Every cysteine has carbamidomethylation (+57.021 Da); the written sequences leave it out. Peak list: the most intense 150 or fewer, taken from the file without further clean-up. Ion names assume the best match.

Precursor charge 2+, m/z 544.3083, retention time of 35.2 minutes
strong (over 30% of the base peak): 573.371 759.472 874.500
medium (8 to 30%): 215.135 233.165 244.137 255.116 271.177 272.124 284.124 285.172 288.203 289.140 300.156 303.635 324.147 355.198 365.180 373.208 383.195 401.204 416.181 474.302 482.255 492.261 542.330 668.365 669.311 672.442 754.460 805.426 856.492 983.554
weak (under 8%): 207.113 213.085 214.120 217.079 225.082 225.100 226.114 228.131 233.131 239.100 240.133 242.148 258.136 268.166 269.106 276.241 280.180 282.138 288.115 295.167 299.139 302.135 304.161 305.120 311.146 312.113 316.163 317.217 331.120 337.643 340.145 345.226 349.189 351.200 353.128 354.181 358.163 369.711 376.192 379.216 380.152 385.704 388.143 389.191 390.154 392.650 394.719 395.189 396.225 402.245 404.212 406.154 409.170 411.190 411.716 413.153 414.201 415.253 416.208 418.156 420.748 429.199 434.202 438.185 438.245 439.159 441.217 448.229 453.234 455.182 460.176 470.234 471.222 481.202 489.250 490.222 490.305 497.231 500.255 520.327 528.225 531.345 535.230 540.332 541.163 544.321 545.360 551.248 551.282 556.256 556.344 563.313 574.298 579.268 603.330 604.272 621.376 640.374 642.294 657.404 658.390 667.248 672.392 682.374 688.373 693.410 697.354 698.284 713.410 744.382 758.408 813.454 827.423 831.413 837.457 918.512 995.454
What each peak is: y2 at 288.203, y4 at 474.302, y5 at 573.371, y6 at 672.442, y7 at 759.472, y8 at 874.500, b2 at 214.120, b4 at 416.181, y2-NH3 at 271.177, y5-NH3 at 556.344, y8-H2O at 856.492, b5-H2O at 497.231, internal VDS-H2O at 284.124, internal VDS at 302.135, internal SVVS at 373.208, internal VDSV at 401.204
Interpretation: NVDSVVSVIR (confidence 99%)
Modified residues: none; Mass error: -1.2 ppm; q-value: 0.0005; Residues the ladder does not order: N1-V2, S7-V8, I9-R10

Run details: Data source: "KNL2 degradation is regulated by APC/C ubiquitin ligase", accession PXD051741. The sample was prepared from Arabidopsis thaliana. Experimental condition: extract: IgG bead affinity purification, in-gel tryptic digest. Peptides were produced with trypsin as the protease. Instrument: maXis.